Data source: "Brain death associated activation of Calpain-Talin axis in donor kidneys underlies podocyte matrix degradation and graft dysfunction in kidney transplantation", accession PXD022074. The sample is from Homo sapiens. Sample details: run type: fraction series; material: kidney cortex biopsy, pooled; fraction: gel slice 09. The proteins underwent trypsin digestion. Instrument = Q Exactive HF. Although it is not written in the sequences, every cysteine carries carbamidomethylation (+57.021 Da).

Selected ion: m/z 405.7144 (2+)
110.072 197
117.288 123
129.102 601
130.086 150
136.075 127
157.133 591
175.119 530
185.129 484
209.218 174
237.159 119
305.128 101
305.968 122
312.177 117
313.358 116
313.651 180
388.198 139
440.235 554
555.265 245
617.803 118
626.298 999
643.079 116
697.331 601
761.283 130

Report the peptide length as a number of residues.
Peptide length = 7 residues.

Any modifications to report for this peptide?
No reportable modification.

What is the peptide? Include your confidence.
  LAADQHR, high, 99%

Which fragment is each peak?
175.119: y1 | 312.177: y2 | 440.235: y3 | 555.265: y4 | 626.298: y5 | 313.651: y5 2+ | 697.331: y6 | 185.129: b2 | 157.133: a2 | 110.072: immonium H

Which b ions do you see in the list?
b2.

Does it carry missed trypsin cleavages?
No site was missed.

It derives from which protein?
Thrombomodulin (THBD, P07204), residues 316 to 322.

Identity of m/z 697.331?
m/z 697.331: y6, the last 6 residues (AADQHR), charge 1+.